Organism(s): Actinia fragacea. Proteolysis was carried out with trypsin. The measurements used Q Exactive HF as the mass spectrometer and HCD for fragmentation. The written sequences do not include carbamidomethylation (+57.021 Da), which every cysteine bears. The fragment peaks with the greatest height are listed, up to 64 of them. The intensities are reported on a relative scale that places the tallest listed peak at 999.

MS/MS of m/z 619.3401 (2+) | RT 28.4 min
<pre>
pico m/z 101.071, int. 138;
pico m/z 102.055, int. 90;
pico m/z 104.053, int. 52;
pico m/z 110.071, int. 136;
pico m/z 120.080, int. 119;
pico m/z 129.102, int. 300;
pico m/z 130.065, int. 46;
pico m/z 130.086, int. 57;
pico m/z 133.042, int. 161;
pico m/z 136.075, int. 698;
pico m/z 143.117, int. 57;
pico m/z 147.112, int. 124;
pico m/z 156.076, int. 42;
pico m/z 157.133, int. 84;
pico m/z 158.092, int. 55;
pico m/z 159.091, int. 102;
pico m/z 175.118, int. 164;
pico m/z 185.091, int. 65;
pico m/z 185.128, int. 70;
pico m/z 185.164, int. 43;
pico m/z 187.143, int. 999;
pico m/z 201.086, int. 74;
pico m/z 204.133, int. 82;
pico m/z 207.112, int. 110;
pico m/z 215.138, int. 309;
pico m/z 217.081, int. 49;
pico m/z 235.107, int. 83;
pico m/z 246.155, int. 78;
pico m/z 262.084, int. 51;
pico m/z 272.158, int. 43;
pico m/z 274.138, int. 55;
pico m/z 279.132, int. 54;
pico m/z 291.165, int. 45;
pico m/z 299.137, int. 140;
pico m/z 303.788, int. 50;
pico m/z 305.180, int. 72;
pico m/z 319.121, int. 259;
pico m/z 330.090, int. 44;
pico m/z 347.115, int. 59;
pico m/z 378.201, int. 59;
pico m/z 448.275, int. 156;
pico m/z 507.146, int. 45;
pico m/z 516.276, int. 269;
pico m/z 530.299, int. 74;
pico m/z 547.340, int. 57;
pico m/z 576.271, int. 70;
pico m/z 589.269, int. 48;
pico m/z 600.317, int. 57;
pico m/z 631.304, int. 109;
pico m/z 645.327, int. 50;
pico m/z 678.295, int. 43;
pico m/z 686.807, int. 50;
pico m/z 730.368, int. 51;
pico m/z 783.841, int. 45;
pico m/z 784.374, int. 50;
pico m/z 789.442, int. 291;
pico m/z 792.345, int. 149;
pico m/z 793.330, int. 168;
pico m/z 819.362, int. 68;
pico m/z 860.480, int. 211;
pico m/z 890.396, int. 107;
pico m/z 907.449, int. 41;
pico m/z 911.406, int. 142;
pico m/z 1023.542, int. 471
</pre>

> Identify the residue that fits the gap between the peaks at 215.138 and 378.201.
A residue mass of 163.063, that of tyrosine (Y), matches the observed gap of 163.063.

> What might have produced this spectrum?
TIYAGNAVTTVK
How sure: 99%

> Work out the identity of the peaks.
187.14 a2, 136.08 Y immonium, 1023.54 y10, 215.14 b2, 129.10 y1-H2O, 789.44 y8, 860.48 y9, 448.28 y4, 147.11 y1, 207.11 int(YA-CO), 235.11 int(YA), 378.20 b3, 130.09 y1-NH3, 547.34 y5, 272.16 int(AVT)

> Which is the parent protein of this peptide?
Electron transfer flavoprotein subunit alpha (LOC116297087, A0A6P8HXJ6, Actinia tenebrosa), residues 155 to 166.